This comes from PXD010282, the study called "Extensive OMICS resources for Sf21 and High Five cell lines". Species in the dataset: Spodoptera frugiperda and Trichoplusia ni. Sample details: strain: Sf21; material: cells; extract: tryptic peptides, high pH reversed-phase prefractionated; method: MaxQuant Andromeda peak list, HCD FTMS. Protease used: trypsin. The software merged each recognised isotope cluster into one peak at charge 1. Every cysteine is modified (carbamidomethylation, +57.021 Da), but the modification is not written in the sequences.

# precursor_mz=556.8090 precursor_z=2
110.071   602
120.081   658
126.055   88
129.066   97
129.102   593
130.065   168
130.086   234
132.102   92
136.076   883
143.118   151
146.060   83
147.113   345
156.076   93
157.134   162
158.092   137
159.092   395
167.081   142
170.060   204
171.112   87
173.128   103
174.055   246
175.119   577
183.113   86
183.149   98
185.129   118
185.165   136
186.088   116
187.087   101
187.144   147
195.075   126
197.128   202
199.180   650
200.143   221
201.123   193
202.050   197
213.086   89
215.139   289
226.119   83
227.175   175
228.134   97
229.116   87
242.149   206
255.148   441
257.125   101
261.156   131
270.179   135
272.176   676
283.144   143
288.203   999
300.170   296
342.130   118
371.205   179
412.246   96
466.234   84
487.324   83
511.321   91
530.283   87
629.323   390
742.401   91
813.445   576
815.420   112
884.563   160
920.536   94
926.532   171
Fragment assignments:
- 175.12: y1 +R
- 288.20: y2 +I
- 629.32: y5 +PED
- 742.40: y6 +L
- 813.45: y7 +A
- 926.53: y8 +L
- 300.17: b2 +WL
- 371.21: b3 +A
- 158.09: y1-NH3
- 272.18: a2
- 342.13: internal PED
- 159.09: imm W
Top hit: WLALPEDIR (99%)
Modified residues: none
Calculated mass: 1111.6026 Da
Intensity explained: 31%
Bond coverage: 6 of 8
Stretches of unproven order: P5-D7